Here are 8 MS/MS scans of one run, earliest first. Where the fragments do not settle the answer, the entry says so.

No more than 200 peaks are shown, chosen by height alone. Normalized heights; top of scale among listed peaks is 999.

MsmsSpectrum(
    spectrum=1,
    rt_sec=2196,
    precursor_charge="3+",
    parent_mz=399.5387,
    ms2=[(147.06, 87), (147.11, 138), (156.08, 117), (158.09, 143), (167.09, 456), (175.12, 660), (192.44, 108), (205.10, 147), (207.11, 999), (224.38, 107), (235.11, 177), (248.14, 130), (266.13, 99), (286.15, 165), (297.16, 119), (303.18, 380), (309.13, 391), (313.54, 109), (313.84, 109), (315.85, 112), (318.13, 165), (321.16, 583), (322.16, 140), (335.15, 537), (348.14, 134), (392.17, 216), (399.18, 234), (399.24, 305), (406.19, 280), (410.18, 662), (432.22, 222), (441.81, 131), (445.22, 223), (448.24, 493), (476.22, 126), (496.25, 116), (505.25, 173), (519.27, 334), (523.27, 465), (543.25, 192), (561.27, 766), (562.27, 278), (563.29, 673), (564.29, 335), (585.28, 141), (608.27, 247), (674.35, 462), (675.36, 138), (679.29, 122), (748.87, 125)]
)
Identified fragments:
mz,ion
175.12,y1 +R
303.18,y2 +Q
432.22,y3 +E
561.27,y4 +E
674.35,y5 +L
309.13,b2 +[Carbamidomethyl]-HN
410.18,b3 +T
523.27,b4 +L
158.09,y1-17
286.15,y2-17
543.25,y4-18
392.17,b3-18
505.25,b4-18
167.09,a1
562.27,y4 13C
675.36,y5 13C
Top hit: [Carbamidomethyl]-HNTLLEEQR
Posterior probability: 40%
Other candidates: H[Carbamidomethyl]NTLLEEQR (30%)

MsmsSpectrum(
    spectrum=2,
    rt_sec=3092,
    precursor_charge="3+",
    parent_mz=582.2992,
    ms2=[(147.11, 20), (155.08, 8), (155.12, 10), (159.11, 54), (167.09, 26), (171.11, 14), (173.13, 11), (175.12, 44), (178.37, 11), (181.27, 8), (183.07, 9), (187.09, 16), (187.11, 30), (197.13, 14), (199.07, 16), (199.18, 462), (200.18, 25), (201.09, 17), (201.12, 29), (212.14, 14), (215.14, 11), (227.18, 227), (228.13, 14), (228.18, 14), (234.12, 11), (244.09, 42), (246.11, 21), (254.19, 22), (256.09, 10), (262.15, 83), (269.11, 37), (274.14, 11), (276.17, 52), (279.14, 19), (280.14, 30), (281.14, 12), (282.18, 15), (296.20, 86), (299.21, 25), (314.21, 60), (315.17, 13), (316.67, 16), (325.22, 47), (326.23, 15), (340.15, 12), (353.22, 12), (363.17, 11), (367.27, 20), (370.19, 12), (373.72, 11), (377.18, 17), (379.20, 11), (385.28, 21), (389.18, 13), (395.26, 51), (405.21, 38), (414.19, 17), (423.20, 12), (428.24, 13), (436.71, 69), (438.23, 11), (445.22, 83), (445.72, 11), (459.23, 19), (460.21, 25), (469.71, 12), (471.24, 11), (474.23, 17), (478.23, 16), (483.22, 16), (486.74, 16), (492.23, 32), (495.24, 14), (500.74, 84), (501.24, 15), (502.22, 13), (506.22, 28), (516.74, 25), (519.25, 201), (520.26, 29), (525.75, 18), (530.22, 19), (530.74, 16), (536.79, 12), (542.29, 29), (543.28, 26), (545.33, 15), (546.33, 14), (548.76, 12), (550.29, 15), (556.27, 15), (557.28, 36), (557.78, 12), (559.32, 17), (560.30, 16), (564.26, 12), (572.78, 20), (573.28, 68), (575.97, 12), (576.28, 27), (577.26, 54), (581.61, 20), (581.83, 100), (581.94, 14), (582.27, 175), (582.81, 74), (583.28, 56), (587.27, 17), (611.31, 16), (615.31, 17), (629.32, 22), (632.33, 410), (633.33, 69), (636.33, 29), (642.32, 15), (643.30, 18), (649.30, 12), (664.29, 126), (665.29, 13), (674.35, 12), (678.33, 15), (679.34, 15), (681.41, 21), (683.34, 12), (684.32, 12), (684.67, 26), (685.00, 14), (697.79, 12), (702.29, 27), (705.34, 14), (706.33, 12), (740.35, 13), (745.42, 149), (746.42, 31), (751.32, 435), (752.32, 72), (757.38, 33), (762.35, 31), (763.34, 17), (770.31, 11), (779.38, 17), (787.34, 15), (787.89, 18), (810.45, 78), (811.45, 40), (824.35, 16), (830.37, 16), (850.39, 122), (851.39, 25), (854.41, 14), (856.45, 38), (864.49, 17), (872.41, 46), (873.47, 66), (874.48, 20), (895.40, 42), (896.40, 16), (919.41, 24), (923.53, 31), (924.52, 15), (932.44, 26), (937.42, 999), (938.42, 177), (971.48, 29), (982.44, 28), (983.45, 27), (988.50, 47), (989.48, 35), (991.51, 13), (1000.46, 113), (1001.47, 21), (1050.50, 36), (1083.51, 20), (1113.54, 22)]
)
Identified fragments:
mz,ion
175.12,y1 +R
276.17,y2 +T
405.21,y3 +E
519.25,y4 +N
632.33,y5 +L
316.67,y5^2+
745.42,y6 +I
873.47,y7 +Q
988.50,y8 +D
787.89,y14^2+
171.11,b1 +[Carbamidomethyl]-L
299.21,b2 +K
542.29,b5 +DGA
629.32,b6 +S
315.17,b6^2+
757.38,b7 +Q
379.20,b7^2+
872.41,b8 +D
436.71,b8^2+
1000.46,b9 +Q
500.74,b9^2+
1113.54,b10 +I
557.28,b10^2+
501.24,y4-18
502.22,y4-17
615.31,y5-17
856.45,y7-17
428.24,y7-18^2+
971.48,y8-17
779.38,y14-17^2+
282.18,b2-17
611.31,b6-18
740.35,b7-17
370.19,b7-18^2+
854.41,b8-18
982.44,b9-18
492.23,b9-17^2+
548.76,b10-17^2+
244.09,int. DGA
520.26,y4 13C
633.33,y5 13C
746.42,y6 13C
874.48,y7 13C
983.45,b9-18 13C
1001.47,b9 13C
Top hit: [Carbamidomethyl]-LKDGASQDQILNETR
Posterior probability: 70%
Other candidates: LK[Carbamidomethyl]DGASQDQILNETR (10%)

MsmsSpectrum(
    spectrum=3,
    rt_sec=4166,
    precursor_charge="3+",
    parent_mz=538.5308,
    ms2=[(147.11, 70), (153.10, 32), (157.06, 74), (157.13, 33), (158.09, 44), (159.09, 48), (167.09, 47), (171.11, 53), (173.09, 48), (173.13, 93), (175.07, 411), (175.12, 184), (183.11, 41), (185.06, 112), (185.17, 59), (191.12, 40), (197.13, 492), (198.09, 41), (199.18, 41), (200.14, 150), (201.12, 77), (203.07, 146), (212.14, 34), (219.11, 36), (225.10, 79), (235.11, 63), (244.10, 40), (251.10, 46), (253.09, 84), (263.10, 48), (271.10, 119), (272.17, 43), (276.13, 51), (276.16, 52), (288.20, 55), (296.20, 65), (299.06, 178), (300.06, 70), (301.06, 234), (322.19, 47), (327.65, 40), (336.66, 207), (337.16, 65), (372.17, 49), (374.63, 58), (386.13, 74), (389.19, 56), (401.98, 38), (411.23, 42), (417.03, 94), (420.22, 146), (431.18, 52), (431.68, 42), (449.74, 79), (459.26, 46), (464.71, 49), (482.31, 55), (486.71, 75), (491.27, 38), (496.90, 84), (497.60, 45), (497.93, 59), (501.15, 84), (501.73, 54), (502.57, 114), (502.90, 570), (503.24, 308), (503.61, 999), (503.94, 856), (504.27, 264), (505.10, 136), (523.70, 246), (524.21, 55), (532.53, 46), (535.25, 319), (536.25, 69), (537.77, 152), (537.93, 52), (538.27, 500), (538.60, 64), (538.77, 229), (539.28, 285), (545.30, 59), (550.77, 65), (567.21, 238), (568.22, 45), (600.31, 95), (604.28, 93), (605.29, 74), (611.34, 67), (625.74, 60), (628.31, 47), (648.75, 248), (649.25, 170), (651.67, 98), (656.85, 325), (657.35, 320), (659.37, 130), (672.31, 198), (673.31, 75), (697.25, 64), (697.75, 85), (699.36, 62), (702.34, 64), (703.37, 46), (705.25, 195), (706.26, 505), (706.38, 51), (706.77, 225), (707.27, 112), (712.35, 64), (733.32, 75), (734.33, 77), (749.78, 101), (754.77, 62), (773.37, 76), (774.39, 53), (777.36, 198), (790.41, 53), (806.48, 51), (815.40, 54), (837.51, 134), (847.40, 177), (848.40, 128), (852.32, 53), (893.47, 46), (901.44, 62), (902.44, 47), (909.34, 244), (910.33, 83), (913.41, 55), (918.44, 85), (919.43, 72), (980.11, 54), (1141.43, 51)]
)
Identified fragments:
mz,ion
271.10,y2 +HD
386.13,y3 +D
501.15,y4 +D
852.32,y7 +FGF
523.70,y9^2+ +HG
567.21,y10^2+ +S
648.75,y11^2+ +Y
706.26,y12^2+ +D
749.78,y13^2+ +S
203.07,b2 +DS
705.25,b6
909.34,b8 +GF
253.09,y2-18
697.25,y12-18^2+
185.06,b2-18
175.07,a2
532.53,precursor-18^3+
524.21,y9^2+ 13C
649.25,y11^2+ 13C
697.75,y12-18^2+ 13C
706.77,y12^2+ 13C
707.27,y12^2+ 13C2
Top hit: DSDYSHGFGFDDHD
Posterior probability: 99%
PTMs: none; Molecular formula: C69H84N18O28; Precursor error: +0.2 ppm; Share of listed intensity explained: 22%; Cleavage: one end was not made by the enzyme

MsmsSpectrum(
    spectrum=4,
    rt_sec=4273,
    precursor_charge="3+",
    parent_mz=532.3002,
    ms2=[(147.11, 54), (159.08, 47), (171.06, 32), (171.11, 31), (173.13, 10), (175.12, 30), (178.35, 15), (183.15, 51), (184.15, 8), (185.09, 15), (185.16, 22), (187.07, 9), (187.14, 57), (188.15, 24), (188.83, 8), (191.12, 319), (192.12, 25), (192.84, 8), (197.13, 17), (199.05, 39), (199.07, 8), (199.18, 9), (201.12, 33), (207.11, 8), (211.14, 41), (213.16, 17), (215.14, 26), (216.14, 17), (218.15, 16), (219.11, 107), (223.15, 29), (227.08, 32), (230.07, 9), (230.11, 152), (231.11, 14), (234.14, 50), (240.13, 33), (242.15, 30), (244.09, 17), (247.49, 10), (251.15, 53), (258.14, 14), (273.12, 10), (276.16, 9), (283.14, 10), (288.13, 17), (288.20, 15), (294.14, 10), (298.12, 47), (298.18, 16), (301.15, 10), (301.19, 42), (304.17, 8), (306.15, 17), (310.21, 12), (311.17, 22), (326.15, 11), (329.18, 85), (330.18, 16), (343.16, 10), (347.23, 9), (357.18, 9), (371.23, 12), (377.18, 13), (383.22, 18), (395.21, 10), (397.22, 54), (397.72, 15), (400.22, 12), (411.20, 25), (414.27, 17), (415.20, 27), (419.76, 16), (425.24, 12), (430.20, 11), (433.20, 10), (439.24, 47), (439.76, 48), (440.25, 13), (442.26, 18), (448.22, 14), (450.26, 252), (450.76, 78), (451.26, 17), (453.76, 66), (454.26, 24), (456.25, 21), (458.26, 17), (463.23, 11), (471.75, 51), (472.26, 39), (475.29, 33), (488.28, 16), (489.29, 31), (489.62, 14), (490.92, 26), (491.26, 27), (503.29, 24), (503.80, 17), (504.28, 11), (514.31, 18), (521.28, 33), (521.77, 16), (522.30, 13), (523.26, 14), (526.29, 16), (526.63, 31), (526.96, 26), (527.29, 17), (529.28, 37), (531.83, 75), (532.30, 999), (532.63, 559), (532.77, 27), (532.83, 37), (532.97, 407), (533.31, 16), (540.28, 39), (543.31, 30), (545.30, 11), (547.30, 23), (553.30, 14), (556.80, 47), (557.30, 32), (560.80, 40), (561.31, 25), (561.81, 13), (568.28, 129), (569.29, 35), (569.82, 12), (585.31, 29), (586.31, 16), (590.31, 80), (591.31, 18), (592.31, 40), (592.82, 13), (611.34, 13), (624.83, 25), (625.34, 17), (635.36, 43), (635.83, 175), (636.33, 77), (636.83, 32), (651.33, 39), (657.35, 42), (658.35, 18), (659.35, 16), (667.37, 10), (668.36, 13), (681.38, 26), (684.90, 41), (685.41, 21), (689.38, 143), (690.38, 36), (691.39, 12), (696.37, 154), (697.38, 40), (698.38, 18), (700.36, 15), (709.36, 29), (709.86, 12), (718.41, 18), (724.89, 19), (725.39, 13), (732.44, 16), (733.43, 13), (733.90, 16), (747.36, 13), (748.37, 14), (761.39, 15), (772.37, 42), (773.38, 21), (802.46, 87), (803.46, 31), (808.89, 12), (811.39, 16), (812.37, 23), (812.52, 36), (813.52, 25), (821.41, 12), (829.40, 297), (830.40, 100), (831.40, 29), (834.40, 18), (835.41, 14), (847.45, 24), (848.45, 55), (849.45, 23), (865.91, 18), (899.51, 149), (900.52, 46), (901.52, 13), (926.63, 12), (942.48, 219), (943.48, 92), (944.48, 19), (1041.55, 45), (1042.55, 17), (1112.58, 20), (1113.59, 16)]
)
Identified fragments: no ion series assigned
Top hit: no confident match

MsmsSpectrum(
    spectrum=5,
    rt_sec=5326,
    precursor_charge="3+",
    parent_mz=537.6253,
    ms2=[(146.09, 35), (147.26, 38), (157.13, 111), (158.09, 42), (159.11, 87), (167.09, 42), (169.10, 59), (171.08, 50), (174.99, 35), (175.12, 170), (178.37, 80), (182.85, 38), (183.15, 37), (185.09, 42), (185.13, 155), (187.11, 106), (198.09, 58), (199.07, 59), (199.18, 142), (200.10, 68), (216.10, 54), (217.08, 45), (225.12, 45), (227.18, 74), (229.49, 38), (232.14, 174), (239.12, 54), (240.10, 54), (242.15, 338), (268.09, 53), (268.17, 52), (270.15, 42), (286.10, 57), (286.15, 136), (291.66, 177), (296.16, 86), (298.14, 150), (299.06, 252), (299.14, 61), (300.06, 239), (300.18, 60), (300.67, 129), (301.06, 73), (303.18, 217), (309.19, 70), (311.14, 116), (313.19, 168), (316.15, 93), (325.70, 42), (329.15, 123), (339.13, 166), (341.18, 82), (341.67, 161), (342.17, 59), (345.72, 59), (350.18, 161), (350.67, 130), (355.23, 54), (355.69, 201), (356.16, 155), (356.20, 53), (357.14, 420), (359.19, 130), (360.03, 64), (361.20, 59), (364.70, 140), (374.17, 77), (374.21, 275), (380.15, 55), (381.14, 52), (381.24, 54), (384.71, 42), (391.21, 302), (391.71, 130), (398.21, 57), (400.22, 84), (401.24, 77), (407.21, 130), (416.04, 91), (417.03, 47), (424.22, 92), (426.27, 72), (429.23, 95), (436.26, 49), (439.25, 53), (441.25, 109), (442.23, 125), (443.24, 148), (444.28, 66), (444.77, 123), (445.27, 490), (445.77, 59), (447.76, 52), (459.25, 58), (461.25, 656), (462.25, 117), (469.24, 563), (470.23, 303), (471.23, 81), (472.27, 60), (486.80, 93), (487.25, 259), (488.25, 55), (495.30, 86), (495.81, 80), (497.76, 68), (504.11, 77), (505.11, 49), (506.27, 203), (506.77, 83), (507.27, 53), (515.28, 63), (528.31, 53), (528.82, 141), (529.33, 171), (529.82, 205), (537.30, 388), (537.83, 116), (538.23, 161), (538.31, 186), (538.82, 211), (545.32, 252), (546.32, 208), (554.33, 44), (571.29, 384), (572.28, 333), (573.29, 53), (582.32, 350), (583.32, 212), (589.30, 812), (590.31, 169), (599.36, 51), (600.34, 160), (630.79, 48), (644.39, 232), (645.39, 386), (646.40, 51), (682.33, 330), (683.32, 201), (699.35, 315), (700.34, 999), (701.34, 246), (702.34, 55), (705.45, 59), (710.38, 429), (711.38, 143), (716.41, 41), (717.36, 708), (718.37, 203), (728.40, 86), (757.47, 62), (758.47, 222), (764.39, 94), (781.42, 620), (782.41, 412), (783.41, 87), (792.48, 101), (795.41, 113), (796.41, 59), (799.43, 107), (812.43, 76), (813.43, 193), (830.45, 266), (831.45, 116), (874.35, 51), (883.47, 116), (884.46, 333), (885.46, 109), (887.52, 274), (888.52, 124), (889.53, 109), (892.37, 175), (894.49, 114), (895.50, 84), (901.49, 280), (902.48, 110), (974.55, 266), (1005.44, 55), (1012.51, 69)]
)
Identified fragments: no ion series assigned
Top hit: no peptide assigned

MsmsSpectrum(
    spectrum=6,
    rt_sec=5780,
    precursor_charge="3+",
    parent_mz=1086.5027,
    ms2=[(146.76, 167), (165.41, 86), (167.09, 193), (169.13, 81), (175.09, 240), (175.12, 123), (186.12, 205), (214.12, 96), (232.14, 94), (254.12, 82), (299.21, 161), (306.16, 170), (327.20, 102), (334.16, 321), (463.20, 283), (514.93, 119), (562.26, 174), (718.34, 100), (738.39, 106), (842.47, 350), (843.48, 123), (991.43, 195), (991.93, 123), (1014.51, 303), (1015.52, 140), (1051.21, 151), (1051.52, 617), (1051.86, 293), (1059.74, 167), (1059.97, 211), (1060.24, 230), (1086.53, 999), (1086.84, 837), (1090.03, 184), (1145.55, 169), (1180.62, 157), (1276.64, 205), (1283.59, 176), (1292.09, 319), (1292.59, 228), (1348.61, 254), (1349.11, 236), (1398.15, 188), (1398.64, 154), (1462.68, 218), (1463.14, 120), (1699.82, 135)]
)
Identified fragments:
mz,ion
175.12,y1 +R
842.47,y7
1014.51,y9 +GD
1276.64,y11 +YV
1699.82,y15
1090.03,y19^2+
1292.09,y22^2+ +C[Carbamidomethyl]DE
1348.61,y23^2+ +I
1398.15,y24^2+ +V
1462.68,y25^2+ +E
334.16,b2 +FW
463.20,b3 +E
562.26,b4 +V
991.43,b16^2+
1145.55,y20-18^2+
1283.59,y22-17^2+
306.16,a2
991.93,b16^2+ 13C
1015.52,y9 13C
1292.59,y22^2+ 13C
1349.11,y23^2+ 13C
1398.64,y24^2+ 13C
Top hit: FWEVIC[Carbamidomethyl]DEH[Carbamidomethyl]GIDHTGQYVGDSPLQLER
Posterior probability: 20%
Other candidates: FWEVIC[Carbamidomethyl]DEHGIDH[Carbamidomethyl]TGQYVGDSPLQLER (15%)

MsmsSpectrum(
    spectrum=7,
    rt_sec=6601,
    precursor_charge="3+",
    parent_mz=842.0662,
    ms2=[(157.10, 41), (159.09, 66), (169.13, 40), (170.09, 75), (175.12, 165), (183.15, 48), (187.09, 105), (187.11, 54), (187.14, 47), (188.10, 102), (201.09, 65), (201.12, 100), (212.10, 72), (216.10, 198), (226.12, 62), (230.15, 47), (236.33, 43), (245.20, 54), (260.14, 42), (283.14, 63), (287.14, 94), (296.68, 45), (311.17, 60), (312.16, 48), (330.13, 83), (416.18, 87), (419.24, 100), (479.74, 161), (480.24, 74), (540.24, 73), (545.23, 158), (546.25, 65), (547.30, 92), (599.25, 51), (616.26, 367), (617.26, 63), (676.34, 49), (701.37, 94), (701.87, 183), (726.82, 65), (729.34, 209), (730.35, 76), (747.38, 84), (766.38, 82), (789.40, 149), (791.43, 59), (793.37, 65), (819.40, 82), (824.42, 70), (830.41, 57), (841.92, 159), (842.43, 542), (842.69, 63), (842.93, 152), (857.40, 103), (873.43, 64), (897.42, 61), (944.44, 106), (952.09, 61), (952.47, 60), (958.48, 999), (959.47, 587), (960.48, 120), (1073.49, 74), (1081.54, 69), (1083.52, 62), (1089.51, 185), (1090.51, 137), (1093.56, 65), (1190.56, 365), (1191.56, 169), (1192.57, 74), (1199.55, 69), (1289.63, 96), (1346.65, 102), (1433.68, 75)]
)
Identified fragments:
mz,ion
175.12,y1 +R
419.24,y3 +PF
547.30,y4 +Q
676.34,y5 +E
747.38,y6 +A
958.48,y8 +PN
479.74,y8^2+
1089.51,y9 +M
1190.56,y10 +T
1289.63,y11 +V
1346.65,y12 +G
1433.68,y13 +S
216.10,b2 +[Carbamidomethyl]-SA
287.14,b3 +A
416.18,b4 +E
545.23,b5 +E
616.26,b6 +A
729.34,b7 +L
857.40,b8 +Q
944.44,b9 +S
1073.49,b10-18
188.10,a2
157.10,int. GV
201.09,int. AE
201.12,int. VT
212.10,int. PN
226.12,int. QP
283.14,int. PNA
540.24,int. PNAEQ
480.24,y8^2+ 13C
617.26,b6 13C
730.35,b7 13C
959.47,y8 13C
960.48,y8 13C2
1090.51,y9 13C
1191.56,y10 13C
1192.57,y10 13C2
Top hit: [Carbamidomethyl]-SAAEEALQSFSGVTMPNAEQPFR
Posterior probability: 70%

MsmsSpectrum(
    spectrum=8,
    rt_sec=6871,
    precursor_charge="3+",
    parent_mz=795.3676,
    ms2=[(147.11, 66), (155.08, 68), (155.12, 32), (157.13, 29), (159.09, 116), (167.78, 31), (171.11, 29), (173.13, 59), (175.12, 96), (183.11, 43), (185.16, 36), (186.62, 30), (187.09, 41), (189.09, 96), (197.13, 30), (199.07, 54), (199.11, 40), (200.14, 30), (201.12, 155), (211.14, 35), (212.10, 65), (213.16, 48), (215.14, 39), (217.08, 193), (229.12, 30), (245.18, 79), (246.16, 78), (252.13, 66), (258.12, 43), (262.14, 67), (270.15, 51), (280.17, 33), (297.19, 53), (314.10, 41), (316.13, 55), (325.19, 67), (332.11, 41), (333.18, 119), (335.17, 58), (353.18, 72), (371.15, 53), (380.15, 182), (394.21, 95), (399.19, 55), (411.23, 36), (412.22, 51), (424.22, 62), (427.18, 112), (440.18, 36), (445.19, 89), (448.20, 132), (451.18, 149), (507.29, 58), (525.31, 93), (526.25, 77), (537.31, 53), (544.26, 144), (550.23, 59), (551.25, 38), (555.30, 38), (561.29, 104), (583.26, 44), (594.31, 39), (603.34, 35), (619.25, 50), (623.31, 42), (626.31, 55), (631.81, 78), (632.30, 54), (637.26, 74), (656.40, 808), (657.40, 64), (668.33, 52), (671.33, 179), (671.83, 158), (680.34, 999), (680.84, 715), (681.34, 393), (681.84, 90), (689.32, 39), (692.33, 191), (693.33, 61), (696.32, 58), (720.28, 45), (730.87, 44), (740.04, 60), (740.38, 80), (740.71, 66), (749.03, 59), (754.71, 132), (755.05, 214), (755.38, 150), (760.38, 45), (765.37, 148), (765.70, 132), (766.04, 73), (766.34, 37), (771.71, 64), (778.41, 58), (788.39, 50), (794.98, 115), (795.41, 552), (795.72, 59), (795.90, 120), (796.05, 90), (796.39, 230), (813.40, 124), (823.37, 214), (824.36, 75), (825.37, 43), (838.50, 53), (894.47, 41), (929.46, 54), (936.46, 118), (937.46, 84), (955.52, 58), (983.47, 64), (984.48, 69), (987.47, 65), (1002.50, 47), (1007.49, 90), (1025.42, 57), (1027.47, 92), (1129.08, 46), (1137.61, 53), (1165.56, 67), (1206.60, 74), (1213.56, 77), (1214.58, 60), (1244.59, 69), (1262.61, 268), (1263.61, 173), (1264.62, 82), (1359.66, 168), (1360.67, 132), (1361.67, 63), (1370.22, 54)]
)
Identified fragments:
mz,ion
147.11,y1 +K
262.14,y2 +D
333.18,y3 +A
448.20,y4 +D
561.29,y5 +L
692.33,y6 +M
823.37,y7 +M
936.46,y8 +L
1007.49,y9 +A
1165.56,y11 +GT
1262.61,y12 +P
631.81,y12^2+
1359.66,y13 +P
680.34,y13^2+
730.87,y14^2+ +T
217.08,b2 +SE
380.15,b3 +Y
451.18,b4 +A
637.26,b5 +W
1025.42,b9
544.26,y5-17
1244.59,y12-18
671.33,y13-18^2+
199.07,b2-18
619.25,b5-18
189.09,a2
155.08,int. PG
252.13,int. PPG
258.12,int. AW
270.15,int. ATP
316.13,int. WE
353.18,int. TPPG
424.22,int. PPGTA
537.31,int. PPGTAL
550.23,int. EYAW
159.09,imm. W
671.83,y13-18^2+ 13C
680.84,y13^2+ 13C
681.34,y13^2+ 13C2
681.84,y13^2+ 13C3
693.33,y6 13C
824.36,y7 13C
825.37,y7 13C2
937.46,y8 13C
1263.61,y12 13C
1264.62,y12 13C2
1360.67,y13 13C
1361.67,y13 13C2
Top hit: SEYAWESATPPGTALMMLDADK
Posterior probability: 99%
PTMs: none; Molecular formula: C104H158N24O36S2; Precursor error: +4.1 ppm; Share of listed intensity explained: 49%; Cleavage: one end was not made by the enzyme

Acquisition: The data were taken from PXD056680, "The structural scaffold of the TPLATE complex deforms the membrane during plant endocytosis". The sample comes from Arabidopsis thaliana. enzyme=trypsin.